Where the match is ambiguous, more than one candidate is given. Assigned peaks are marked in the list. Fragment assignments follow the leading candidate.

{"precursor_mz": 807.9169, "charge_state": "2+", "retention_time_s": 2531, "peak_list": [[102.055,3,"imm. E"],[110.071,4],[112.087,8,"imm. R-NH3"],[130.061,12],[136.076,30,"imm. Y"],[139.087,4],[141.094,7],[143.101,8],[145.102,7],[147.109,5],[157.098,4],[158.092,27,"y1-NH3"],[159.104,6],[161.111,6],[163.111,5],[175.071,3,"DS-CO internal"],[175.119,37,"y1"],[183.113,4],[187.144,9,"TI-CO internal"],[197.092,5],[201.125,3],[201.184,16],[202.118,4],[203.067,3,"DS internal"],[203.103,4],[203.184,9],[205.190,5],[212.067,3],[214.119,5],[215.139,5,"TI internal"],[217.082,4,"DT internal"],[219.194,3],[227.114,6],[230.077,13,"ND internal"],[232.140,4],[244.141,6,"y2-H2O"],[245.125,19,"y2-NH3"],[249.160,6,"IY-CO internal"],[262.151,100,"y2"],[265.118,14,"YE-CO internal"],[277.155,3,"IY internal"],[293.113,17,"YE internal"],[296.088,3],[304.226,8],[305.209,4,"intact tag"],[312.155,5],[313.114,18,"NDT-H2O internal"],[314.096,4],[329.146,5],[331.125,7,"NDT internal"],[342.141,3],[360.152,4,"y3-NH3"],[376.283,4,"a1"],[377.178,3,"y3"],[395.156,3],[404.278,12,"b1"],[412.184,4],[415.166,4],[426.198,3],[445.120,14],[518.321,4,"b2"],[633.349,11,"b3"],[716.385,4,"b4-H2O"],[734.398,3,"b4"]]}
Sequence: (itraq8)-VNDTIYEVDSR
Est. probability: 0.99
Modified residues: an iTRAQ 8-plex tag on the N-terminus
Molecular formula: C62[13C]7H111N18[15N]O25
Calculated mass: 1613.8204 Da
Precursor mass error: -0.7 ppm
Explained intensity: 67%
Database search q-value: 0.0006
Precursor neutral mass: 1613.819 Da

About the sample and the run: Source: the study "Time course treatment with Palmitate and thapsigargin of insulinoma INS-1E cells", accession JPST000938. The sample comes from Rattus rattus. Sample conditions: material: INS-1E insulinoma cells; strain: INS-1E. The proteins were cleaved with trypsin. Peptides were fragmented with HCD and the spectra were recorded on LTQ Orbitrap Velos.